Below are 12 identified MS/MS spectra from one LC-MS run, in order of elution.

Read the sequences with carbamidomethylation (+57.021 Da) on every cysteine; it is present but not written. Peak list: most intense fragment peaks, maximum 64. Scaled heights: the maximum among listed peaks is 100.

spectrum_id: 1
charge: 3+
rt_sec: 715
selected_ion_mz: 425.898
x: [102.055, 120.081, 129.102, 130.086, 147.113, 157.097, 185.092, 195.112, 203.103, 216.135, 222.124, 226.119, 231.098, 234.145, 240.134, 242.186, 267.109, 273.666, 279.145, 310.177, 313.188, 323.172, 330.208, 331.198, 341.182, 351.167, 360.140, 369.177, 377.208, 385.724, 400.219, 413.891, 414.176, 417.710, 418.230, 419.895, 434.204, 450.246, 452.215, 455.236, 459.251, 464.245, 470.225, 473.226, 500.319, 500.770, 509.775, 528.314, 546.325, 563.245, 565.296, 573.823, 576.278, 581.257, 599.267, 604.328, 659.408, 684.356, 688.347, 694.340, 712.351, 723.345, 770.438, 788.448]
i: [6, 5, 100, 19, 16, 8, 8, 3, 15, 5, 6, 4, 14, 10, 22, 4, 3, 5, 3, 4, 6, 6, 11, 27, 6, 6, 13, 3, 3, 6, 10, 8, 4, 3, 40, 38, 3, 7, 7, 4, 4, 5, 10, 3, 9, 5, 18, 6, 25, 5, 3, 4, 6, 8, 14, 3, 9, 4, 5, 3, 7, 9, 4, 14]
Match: EKTEEIKSPSK, confident
Elemental formula: C54H94N14O21
Intensity explained: 81%
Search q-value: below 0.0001
Observed mass: 1274.672 Da
Residues the ladder does not order: none
Peak labels: 147.113 = y1 +K; 234.145 = y2 +S; 331.198 = y3 +P; 418.230 = y4 +S; 546.325 = y5 +K; 273.666 = y5++; 659.408 = y6 +I; 330.208 = y6++; 788.448 = y7 +E; 459.251 = y8++ +E; 509.775 = y9++ +T; 573.823 = y10++ +K; 565.296 = b10++; 129.102 = y1-H2O; 130.086 = y1-NH3; 216.135 = y2-H2O; 313.188 = y3-H2O; 157.097 = y3-H2O++; 400.219 = y4-H2O; 528.314 = y5-H2O; 770.438 = y7-H2O; 385.724 = y7-H2O++; 450.246 = y8-H2O++; 500.770 = y9-H2O++; 240.134 = b2-H2O; 341.182 = b3-H2O; 470.225 = b4-H2O; 599.267 = b5-H2O; 712.351 = b6-H2O; 464.245 = b8-H2O++; 102.055 = a1; 419.895 = p-H2O+++; 185.092 = int SP; 203.103 = int TE-CO; 231.098 = int TE; 242.186 = int IK; 360.140 = int TEE; 473.226 = int TEEI

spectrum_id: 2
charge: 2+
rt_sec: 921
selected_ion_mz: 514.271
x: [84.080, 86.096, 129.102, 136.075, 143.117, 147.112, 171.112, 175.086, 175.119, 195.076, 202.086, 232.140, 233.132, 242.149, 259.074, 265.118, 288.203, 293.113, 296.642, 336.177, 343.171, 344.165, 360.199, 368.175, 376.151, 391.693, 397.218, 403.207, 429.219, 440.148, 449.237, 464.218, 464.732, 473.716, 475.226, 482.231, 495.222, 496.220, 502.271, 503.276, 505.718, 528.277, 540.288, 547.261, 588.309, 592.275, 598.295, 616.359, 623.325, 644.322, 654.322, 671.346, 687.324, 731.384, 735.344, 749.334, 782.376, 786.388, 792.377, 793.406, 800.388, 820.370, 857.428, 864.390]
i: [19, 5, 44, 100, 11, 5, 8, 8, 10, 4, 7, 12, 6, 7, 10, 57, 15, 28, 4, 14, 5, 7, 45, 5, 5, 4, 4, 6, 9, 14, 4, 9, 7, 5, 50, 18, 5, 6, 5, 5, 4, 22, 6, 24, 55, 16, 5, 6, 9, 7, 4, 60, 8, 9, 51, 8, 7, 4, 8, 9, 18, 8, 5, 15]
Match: VAAVM[+15.9949]HDLR, fairly confident
Elemental formula: C43H74N14O13S
Intensity explained: 12%
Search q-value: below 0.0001
Observed mass: 1026.527 Da
Residues the ladder does not order: H6-D7
Peak labels: 175.119 = y1 +R; 288.203 = y2 +L; 540.288 = y4 +HD; 687.324 = y5 +M[+15.9949]; 344.165 = y5++; 786.388 = y6 +V; 857.428 = y7 +A; 429.219 = y7++; 464.732 = y8++ +A; 171.112 = b2 +VA; 242.149 = b3 +A; 623.325 = y5-CH4SO; 397.218 = y7-CH4SO++; 143.117 = a2; 86.096 = immonium L/I
Probable co-eluting peptide: YEM[+15.9949]IDQGR (2+, m/z 514.23): 232.140 = y2; 293.113 = b2; 360.199 = y3; 440.148 = b3; 475.226 = y4; 588.309 = y5; 735.344 = y6; 864.390 = y7

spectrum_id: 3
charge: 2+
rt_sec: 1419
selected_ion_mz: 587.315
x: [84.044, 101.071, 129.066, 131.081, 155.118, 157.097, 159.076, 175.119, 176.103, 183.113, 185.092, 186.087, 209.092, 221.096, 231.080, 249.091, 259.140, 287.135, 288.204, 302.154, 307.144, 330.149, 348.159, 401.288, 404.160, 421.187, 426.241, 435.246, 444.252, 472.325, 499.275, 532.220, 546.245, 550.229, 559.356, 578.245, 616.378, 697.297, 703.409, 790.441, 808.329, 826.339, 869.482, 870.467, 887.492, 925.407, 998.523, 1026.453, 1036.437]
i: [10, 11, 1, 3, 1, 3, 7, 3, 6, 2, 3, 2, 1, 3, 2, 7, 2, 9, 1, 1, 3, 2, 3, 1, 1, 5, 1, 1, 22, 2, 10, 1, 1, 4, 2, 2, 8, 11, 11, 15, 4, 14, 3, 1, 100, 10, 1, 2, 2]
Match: TGQPSSGSALIR, confident
Elemental formula: C48H84N16O18
Intensity explained: 72%
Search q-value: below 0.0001
Observed mass: 1172.615 Da
Residues the ladder does not order: T1-G2
Peak labels: 175.119 = y1 +R; 288.204 = y2 +I; 401.288 = y3 +L; 472.325 = y4 +A; 559.356 = y5 +S; 616.378 = y6 +G; 703.409 = y7 +S; 790.441 = y8 +S; 887.492 = y9 +P; 444.252 = y9++; 159.076 = b2 +TG; 287.135 = b3 +Q; 869.482 = y9-H2O; 870.467 = y9-NH3; 435.246 = y9-H2O++; 998.523 = y10-NH3; 499.275 = y10-H2O++; 131.081 = a2; 259.140 = a3; 157.097 = int PS-CO; 185.092 = int PS; 186.087 = int GQ; 84.044 = immonium Q-NH3; 101.071 = immonium Q
Probable co-eluting peptide: M[+15.9949]TVEFENCK (2+, m/z 587.25): 249.091 = b2; 307.144 = y2; 348.159 = b3; 421.187 = y3; 550.229 = y4; 697.297 = y5; 826.339 = y6; 925.407 = y7; 1026.453 = y8

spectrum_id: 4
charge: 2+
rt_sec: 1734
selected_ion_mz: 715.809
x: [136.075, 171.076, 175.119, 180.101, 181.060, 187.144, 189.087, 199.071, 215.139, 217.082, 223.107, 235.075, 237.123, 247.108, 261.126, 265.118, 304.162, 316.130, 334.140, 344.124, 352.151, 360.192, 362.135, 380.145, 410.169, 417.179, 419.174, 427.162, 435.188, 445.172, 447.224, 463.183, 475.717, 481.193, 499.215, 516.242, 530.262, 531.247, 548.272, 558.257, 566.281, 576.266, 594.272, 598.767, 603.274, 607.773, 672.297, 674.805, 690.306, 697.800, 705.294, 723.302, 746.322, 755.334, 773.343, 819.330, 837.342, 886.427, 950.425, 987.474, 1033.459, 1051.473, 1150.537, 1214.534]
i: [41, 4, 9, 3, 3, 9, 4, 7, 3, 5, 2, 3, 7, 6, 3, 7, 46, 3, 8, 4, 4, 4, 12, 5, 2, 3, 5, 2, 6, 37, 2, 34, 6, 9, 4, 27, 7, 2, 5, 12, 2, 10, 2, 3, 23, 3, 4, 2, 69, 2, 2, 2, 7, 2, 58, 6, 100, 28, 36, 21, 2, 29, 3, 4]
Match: ESYTIM[+15.9949]SSPDER, confident
Elemental formula: C58H91N15O25S
Intensity explained: 85%
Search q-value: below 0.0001
Observed mass: 1429.603 Da
Residues the ladder does not order: E1-S2, P9-D10
Peak labels: 175.119 = y1 +R; 304.162 = y2 +E; 516.242 = y4 +PD; 603.274 = y5 +S; 690.306 = y6 +S; 837.342 = y7 +M[+15.9949]; 419.174 = y7++; 950.425 = y8 +I; 475.717 = y8++; 1051.473 = y9 +T; 1214.534 = y10 +Y; 607.773 = y10++; 217.082 = b2 +ES; 380.145 = b3 +Y; 481.193 = b4 +T; 594.272 = b5 +I; 499.215 = y4-NH3; 672.297 = y6-H2O; 773.343 = y7-CH4SO; 819.330 = y7-H2O; 410.169 = y7-H2O++; 886.427 = y8-CH4SO; 987.474 = y9-CH4SO; 1033.459 = y9-H2O; 1150.537 = y10-CH4SO; 598.767 = y10-H2O++; 199.071 = b2-H2O; 362.135 = b3-H2O; 463.183 = b4-H2O; 576.266 = b5-H2O; 723.302 = b6-H2O; 189.087 = a2; 352.151 = a3; 566.281 = a5; 187.144 = int TI-CO; 215.139 = int TI; 235.075 = int M[+15.9949]S; 237.123 = int YT-CO; 247.108 = int YT-H2O; 261.126 = int IM[+15.9949]; 265.118 = int YT; 435.188 = int IM[+15.9949]SS; 136.075 = immonium Y

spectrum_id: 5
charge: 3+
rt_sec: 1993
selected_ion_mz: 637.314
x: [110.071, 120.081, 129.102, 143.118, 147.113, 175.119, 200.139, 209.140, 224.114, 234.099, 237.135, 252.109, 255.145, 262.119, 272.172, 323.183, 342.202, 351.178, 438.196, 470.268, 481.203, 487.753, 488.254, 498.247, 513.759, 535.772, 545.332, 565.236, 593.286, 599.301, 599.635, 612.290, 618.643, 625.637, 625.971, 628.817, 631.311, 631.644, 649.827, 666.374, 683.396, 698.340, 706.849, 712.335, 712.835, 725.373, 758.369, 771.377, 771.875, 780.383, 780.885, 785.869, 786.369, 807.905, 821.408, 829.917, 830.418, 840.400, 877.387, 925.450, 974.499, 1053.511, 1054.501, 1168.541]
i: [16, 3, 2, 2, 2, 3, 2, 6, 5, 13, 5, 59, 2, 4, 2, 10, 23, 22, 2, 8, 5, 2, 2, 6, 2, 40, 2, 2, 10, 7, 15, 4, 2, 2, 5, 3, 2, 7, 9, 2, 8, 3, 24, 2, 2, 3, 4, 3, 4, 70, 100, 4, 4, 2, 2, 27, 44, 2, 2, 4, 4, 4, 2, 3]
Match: GGHVFNIDGAGSDGRPTPR, confident
Elemental formula: C80H124N28O27
Intensity explained: 91%
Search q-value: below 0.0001
Observed mass: 1908.920 Da
Residues the ladder does not order: G9-D13, G14-R15, P16-T17
Peak labels: 175.119 = y1 +R; 272.172 = y2 +P; 470.268 = y4 +PT; 683.396 = y6 +GR; 342.202 = y6++; 535.772 = y11++; 593.286 = y12++ +D; 649.827 = y13++ +I; 706.849 = y14++ +N; 780.383 = y15++ +F; 829.917 = y16++ +V; 599.301 = y17+++ +H; 252.109 = b3 +GGH; 351.178 = b4 +V; 498.247 = b5 +F; 612.290 = b6 +N; 725.373 = b7 +I; 840.400 = b8 +D; 255.145 = y2-NH3; 666.374 = y6-NH3; 925.450 = y9-NH3; 1053.511 = y11-NH3; 1168.541 = y12-NH3; 698.340 = y14-NH3++; 771.377 = y15-H2O++; 771.875 = y15-NH3++; 821.408 = y16-NH3++; 234.099 = b3-H2O; 224.114 = a3; 323.183 = a4; 631.311 = p-H2O+++; 631.644 = p-NH3+++; 209.140 = int HV-CO; 237.135 = int HV; 262.119 = int FN; 110.071 = immonium H; 120.081 = immonium F; 599.635 = y17+++ iso1; 780.885 = y15++ iso1; 830.418 = y16++ iso1

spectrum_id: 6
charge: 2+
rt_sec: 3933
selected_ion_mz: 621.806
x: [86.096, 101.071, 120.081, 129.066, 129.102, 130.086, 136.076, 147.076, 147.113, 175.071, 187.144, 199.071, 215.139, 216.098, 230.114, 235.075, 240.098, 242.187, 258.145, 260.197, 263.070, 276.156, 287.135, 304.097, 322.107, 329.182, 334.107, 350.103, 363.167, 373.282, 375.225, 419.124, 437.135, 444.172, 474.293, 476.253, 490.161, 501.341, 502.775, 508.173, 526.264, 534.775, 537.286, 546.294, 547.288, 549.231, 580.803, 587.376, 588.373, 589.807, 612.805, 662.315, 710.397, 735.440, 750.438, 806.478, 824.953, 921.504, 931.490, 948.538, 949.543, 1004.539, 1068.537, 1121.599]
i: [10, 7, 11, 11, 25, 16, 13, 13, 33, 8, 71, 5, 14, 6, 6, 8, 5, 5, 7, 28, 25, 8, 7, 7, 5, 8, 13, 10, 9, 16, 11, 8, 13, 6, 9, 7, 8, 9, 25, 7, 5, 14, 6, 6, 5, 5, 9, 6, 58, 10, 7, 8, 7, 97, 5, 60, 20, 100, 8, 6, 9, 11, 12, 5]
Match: SSM[+15.9949]DAFSQILK, confident
Elemental formula: C53H87N13O19S
Intensity explained: 72%
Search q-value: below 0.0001
Observed mass: 1241.597 Da
Residues the ladder does not order: none
Peak labels: 147.113 = y1 +K; 260.197 = y2 +L; 373.282 = y3 +I; 501.341 = y4 +Q; 588.373 = y5 +S; 735.440 = y6 +F; 806.478 = y7 +A; 921.504 = y8 +D; 1068.537 = y9 +M[+15.9949]; 534.775 = y9++; 175.071 = b2 +SS; 322.107 = b3 +M[+15.9949]; 437.135 = b4 +D; 508.173 = b5 +A; 129.102 = y1-H2O; 130.086 = y1-NH3; 242.187 = y2-H2O; 1004.539 = y9-CH4SO; 502.775 = y9-CH4SO++; 526.264 = y9-NH3++; 304.097 = b3-H2O; 419.124 = b4-H2O; 444.172 = b5-CH4SO; 490.161 = b5-H2O; 147.076 = a2; 589.807 = p-CH4SO++; 612.805 = p-H2O++; 216.098 = int SQ; 235.075 = int SM[+15.9949]; 263.070 = int M[+15.9949]D; 329.182 = int SQI; 334.107 = int M[+15.9949]DA; 350.103 = int SM[+15.9949]D; 363.167 = int FSQ; 476.253 = int FSQI; 86.096 = immonium L/I; 101.071 = immonium Q; 120.081 = immonium F
Probable co-eluting peptide: TLTQGLKGDPTYLVVEK (3+, m/z 621.35): 215.139 = b2; 276.156 = y2; 375.225 = y3; 474.293 = y4; 587.376 = y5; 750.438 = y6; 948.538 = y8

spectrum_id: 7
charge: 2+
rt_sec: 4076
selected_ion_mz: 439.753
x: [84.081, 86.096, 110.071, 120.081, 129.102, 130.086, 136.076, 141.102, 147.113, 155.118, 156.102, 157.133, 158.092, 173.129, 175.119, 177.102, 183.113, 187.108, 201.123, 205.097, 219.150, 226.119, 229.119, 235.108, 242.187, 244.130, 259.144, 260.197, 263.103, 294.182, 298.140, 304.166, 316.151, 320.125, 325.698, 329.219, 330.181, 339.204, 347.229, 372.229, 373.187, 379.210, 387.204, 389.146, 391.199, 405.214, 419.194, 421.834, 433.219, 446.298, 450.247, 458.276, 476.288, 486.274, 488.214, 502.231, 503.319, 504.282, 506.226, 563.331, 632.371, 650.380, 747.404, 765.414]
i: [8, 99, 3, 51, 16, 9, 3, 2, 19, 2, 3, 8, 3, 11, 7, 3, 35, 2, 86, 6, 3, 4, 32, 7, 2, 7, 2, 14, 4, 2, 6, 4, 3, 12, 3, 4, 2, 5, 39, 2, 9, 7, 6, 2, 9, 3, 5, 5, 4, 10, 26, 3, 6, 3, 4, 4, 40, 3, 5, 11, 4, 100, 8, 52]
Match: LDFGVSLK, confident
Elemental formula: C41H67N9O12
Intensity explained: 65%
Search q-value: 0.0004
Observed mass: 877.491 Da
Residues the ladder does not order: none
Peak labels: 147.113 = y1 +K; 260.197 = y2 +L; 347.229 = y3 +S; 446.298 = y4 +V; 503.319 = y5 +G; 325.698 = y6++ +F; 765.414 = y7 +D; 229.119 = b2 +LD; 129.102 = y1-H2O; 130.086 = y1-NH3; 242.187 = y2-H2O; 329.219 = y3-H2O; 747.404 = y7-H2O; 201.123 = a2; 177.102 = int FG-CO; 187.108 = int VS; 205.097 = int FG; 226.119 = int GVS-H2O; 235.108 = int DF-CO; 244.130 = int GVS; 263.103 = int DF; 304.166 = int FGV; 320.125 = int DFG; 391.199 = int FGVS; 419.194 = int DFGV; 84.081 = immonium K-NH3; 86.096 = immonium L/I; 120.081 = immonium F

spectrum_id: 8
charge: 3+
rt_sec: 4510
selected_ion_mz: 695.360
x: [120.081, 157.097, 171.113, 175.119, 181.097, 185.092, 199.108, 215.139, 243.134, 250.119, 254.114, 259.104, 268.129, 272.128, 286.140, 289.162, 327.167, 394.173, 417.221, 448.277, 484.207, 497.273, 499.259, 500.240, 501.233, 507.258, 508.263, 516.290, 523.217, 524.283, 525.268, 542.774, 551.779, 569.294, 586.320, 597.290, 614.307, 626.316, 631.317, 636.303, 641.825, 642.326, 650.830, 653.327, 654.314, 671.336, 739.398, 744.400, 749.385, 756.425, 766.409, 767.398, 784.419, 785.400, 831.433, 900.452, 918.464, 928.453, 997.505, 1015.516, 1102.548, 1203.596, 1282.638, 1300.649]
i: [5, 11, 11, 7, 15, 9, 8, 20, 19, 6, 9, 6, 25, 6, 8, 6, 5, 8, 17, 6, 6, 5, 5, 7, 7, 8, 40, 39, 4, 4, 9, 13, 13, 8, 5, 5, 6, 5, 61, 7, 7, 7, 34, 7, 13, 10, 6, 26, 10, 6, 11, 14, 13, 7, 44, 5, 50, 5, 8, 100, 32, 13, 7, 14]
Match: LESNGIGLPTSPSSLDVQNR, confident
Elemental formula: C87H146N26O33
Intensity explained: 85%
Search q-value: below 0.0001
Observed mass: 2083.058 Da
Residues the ladder does not order: L1-E2, S3-G5, I6-G7
Peak labels: 175.119 = y1 +R; 289.162 = y2 +N; 417.221 = y3 +Q; 516.290 = y4 +V; 631.317 = y5 +D; 744.400 = y6 +L; 831.433 = y7 +S; 918.464 = y8 +S; 1015.516 = y9 +P; 508.263 = y9++; 1102.548 = y10 +S; 551.779 = y10++; 1203.596 = y11 +T; 1300.649 = y12 +P; 650.830 = y12++; 243.134 = b2 +LE; 501.233 = b5 +SNG; 671.336 = b7 +IG; 784.419 = b8 +L; 499.259 = y4-NH3; 900.452 = y8-H2O; 997.505 = y9-H2O; 542.774 = y10-H2O++; 1282.638 = y12-H2O; 641.825 = y12-H2O++; 484.207 = b5-NH3; 597.290 = b6-NH3; 653.327 = b7-H2O; 654.314 = b7-NH3; 766.409 = b8-H2O; 767.398 = b8-NH3; 215.139 = a2; 756.425 = a8; 157.097 = int SP-CO; 171.113 = int GI; 181.097 = int PT-H2O; 185.092 = int SP; 199.108 = int PT; 259.104 = int SNG; 268.129 = int PTS-H2O; 286.140 = int PTS; 642.326 = y12-H2O++ iso1

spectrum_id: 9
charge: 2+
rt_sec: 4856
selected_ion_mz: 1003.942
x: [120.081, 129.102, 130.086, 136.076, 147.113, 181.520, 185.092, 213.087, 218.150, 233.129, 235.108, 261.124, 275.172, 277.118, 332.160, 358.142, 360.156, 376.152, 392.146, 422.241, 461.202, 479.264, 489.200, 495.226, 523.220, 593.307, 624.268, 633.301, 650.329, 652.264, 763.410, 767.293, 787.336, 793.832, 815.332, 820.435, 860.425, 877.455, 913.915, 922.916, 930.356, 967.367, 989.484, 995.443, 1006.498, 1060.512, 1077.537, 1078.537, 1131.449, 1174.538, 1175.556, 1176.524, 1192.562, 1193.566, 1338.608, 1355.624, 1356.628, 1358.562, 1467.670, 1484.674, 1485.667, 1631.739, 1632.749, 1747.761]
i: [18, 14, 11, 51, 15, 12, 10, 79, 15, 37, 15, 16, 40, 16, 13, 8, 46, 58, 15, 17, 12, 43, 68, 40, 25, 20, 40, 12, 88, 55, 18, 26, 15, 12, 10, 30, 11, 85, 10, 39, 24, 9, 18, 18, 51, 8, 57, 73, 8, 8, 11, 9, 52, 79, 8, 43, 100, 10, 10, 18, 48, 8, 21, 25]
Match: YPDFEYDAEGGIGNGFGAK, confident
Elemental formula: C91H123N21O31
Intensity explained: 74%
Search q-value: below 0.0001
Observed mass: 2005.869 Da
Residues the ladder does not order: Y1-P2
Peak labels: 147.113 = y1 +K; 218.150 = y2 +A; 275.172 = y3 +G; 422.241 = y4 +F; 479.264 = y5 +G; 593.307 = y6 +N; 650.329 = y7 +G; 763.410 = y8 +I; 820.435 = y9 +G; 877.455 = y10 +G; 1006.498 = y11 +E; 1077.537 = y12 +A; 1192.562 = y13 +D; 1355.624 = y14 +Y; 1484.674 = y15 +E; 1631.739 = y16 +F; 261.124 = b2 +YP; 376.152 = b3 +D; 523.220 = b4 +F; 652.264 = b5 +E; 815.332 = b6 +Y; 930.356 = b7 +D; 129.102 = y1-H2O; 130.086 = y1-NH3; 633.301 = y7-NH3; 860.425 = y10-NH3; 1060.512 = y12-NH3; 1338.608 = y14-NH3; 358.142 = b3-H2O; 233.129 = a2; 495.226 = a4; 624.268 = a5; 787.336 = a6; 185.092 = int PD-CO; 213.087 = int PD; 277.118 = int FE; 360.156 = int PDF; 392.146 = int DFE; 489.200 = int PDFE; 767.293 = int PDFEYD; 120.081 = immonium F; 136.076 = immonium Y; 1078.537 = y12 iso1

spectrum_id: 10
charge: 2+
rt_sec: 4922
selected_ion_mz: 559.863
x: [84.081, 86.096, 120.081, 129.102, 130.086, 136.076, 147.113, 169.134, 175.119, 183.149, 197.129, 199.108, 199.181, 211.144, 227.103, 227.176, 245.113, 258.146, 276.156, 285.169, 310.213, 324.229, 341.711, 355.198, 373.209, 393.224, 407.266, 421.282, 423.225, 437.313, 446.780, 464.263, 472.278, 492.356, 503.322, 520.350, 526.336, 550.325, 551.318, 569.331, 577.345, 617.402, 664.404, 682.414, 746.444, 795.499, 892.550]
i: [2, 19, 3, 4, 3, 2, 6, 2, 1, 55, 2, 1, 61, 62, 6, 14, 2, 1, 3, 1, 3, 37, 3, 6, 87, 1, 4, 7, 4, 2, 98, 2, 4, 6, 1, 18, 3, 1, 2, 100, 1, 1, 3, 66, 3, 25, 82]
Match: IIPLLPVPEK, confident
Elemental formula: C55H95N11O13
Intensity explained: 97%
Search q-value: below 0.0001
Observed mass: 1117.711 Da
Residues the ladder does not order: none
Peak labels: 147.113 = y1 +K; 276.156 = y2 +E; 373.209 = y3 +P; 472.278 = y4 +V; 569.331 = y5 +P; 285.169 = y5++; 682.414 = y6 +L; 341.711 = y6++; 795.499 = y7 +L; 892.550 = y8 +P; 446.780 = y8++; 503.322 = y9++ +I; 227.176 = b2 +II; 324.229 = b3 +P; 437.313 = b4 +L; 129.102 = y1-H2O; 130.086 = y1-NH3; 258.146 = y2-H2O; 355.198 = y3-H2O; 551.318 = y5-H2O; 664.404 = y6-H2O; 199.181 = a2; 169.134 = int PV-CO; 183.149 = int IP-CO; 197.129 = int PV; 199.108 = int PE-CO; 211.144 = int IP; 227.103 = int PE; 310.213 = int LPV; 407.266 = int LPVP; 421.282 = int PLLP; 423.225 = int PVPE; 520.350 = int PLLPV; 617.402 = int PLLPVP; 84.081 = immonium K-NH3; 86.096 = immonium L/I

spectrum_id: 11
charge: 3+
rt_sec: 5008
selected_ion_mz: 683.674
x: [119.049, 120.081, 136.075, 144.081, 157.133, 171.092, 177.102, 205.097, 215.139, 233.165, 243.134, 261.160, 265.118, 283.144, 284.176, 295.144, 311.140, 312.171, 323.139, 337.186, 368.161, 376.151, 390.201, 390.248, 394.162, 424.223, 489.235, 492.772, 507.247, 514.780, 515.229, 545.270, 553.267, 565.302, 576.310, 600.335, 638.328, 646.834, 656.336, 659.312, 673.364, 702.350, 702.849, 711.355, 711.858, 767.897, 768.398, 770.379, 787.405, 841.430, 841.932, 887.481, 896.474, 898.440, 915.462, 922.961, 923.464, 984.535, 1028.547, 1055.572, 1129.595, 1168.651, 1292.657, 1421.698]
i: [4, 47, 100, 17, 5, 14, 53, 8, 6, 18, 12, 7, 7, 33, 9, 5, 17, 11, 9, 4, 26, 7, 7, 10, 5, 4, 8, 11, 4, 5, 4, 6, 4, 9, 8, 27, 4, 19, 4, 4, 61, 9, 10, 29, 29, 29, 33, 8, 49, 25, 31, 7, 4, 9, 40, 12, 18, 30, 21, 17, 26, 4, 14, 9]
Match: GFYFIEYTLQNPGESRK, confident
Elemental formula: C95H137N23O28
Intensity explained: 82%
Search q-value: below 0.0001
Observed mass: 2048.000 Da
Residues the ladder does not order: G1-F2, G13-E14, S15-K17
Peak labels: 390.248 = y3 +SRK; 576.310 = y5 +GE; 673.364 = y6 +P; 337.186 = y6++; 787.405 = y7 +N; 915.462 = y8 +Q; 1028.547 = y9 +L; 514.780 = y9++; 1129.595 = y10 +T; 565.302 = y10++; 1292.657 = y11 +Y; 646.834 = y11++; 1421.698 = y12 +E; 711.355 = y12++; 767.897 = y13++ +I; 841.430 = y14++ +F; 922.961 = y15++ +Y; 205.097 = b2 +GF; 368.161 = b3 +Y; 515.229 = b4 +F; 656.336 = y6-NH3; 770.379 = y7-NH3; 898.440 = y8-NH3; 702.350 = y12-H2O++; 177.102 = a2; 215.139 = int TL; 233.165 = int FI-CO; 243.134 = int IE; 261.160 = int FI; 265.118 = int YT; 283.144 = int FY-CO; 311.140 = int FY; 376.151 = int EYT-H2O; 390.201 = int FIE; 394.162 = int EYT; 424.223 = int YFI; 507.247 = int IEYT; 553.267 = int YFIE; 120.081 = immonium F; 136.075 = immonium Y; 702.849 = y12-H2O++ iso1; 711.858 = y12++ iso1; 768.398 = y13++ iso1; 841.932 = y14++ iso1; 923.464 = y15++ iso1

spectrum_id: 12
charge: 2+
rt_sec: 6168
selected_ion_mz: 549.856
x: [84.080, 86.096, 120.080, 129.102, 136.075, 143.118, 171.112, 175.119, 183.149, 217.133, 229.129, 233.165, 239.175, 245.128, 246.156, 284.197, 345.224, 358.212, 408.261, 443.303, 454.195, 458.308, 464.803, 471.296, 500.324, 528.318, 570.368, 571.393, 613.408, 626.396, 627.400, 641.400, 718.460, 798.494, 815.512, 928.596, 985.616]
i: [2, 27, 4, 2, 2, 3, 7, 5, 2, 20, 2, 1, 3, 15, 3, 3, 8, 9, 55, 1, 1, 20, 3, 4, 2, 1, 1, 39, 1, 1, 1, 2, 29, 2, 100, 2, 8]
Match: LGLPFLLVAR, confident
Elemental formula: C54H91N13O11
Intensity explained: 96%
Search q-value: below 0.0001
Observed mass: 1097.697 Da
Residues the ladder does not order: none
Peak labels: 175.119 = y1 +R; 246.156 = y2 +A; 345.224 = y3 +V; 458.308 = y4 +L; 571.393 = y5 +L; 718.460 = y6 +F; 815.512 = y7 +P; 408.261 = y7++; 928.596 = y8 +L; 464.803 = y8++; 985.616 = y9 +G; 171.112 = b2 +LG; 284.197 = b3 +L; 528.318 = b5 +PF; 641.400 = b6 +L; 229.129 = y2-NH3; 798.494 = y7-NH3; 143.118 = a2; 500.324 = a5; 613.408 = a6; 217.133 = int PF-CO; 245.128 = int PF; 358.212 = int LPF; 471.296 = int LPFL; 570.368 = int PFLLV; 86.096 = immonium L/I; 120.080 = immonium F

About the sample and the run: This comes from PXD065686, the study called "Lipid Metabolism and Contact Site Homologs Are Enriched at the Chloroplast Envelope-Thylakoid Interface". Sample from Lathyrus oleraceus. Experimental condition: material: chloroplast membrane fraction; extract: sucrose gradient membrane fraction, in-gel tryptic digest. Proteins were proteolysed with trypsin. The instrument in this experiment was Orbitrap Eclipse.